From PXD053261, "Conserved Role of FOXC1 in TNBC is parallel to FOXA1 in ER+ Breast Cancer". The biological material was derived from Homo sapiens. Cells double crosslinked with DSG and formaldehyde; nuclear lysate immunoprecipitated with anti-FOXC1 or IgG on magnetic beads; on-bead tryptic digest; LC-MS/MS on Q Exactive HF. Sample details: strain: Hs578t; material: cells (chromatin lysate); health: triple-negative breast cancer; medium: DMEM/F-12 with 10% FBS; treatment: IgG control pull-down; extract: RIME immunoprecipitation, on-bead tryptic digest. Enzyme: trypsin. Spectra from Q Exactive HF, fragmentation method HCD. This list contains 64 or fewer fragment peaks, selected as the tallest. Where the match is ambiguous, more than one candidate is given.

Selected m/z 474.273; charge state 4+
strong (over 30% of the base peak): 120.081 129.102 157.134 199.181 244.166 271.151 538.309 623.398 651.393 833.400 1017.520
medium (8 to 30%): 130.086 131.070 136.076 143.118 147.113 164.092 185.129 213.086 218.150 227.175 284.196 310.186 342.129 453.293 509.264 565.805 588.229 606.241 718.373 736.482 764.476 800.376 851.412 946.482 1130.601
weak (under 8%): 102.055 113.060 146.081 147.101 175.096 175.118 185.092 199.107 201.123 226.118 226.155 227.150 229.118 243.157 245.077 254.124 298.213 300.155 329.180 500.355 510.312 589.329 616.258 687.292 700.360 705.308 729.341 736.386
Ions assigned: no ion series assigned
Proposed peptide: unidentified